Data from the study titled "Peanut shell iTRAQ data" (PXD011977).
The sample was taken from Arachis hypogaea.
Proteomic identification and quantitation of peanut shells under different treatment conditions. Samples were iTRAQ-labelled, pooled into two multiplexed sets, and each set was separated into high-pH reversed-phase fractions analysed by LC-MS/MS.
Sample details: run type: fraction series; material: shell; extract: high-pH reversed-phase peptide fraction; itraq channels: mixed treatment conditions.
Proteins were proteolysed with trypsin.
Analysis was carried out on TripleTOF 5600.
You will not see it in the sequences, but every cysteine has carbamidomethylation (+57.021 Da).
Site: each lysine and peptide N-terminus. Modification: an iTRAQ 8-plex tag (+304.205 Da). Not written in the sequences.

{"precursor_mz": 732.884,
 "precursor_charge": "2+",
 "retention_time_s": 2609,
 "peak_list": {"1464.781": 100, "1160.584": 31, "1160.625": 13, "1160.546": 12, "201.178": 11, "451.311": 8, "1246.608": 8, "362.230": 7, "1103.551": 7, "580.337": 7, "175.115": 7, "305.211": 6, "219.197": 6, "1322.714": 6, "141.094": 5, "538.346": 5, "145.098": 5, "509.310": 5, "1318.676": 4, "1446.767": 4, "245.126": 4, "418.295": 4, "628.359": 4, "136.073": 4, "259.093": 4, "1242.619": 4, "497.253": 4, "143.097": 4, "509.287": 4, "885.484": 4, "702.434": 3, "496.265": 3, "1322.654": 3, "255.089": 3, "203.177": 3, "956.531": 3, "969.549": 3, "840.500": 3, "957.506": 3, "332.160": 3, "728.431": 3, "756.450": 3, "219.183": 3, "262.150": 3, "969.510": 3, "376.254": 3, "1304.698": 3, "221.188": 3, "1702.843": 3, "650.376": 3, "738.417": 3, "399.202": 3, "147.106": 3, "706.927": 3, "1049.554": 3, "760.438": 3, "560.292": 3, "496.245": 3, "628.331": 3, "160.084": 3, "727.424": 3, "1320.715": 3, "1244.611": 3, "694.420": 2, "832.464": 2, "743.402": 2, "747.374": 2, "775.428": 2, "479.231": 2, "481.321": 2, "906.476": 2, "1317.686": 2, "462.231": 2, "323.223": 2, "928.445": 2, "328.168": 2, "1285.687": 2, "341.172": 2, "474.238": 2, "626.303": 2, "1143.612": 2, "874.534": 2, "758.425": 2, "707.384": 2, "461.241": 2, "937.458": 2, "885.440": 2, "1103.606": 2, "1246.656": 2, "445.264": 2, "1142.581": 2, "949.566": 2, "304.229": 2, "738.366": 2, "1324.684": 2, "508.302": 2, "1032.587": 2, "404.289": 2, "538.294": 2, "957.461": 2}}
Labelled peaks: 262.150 is y2 +SR, 496.245 is y4 +FS, 738.366 is y6 +LE, 885.440 is y7 +F, 1103.551 is y9 +FA, 362.230 is b1 +G, 509.310 is b2 +F, 580.337 is b3 +A, 840.500 is b5 +FL, 969.549 is b6 +E, 245.126 is y2-17, 332.160 is y3-17, 479.231 is y4-17, 1464.781 is precursor, 305.211 is intact tag
Putative peptide: GFAFLEFSSR (confidence 90%)
Modified residues: only the fixed ones | Molecular formula: C62[13C]7H101N16[15N]O18 | Monoisotopic mass: 1463.7716 Da | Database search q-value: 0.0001 | Measured neutral mass: 1463.753 Da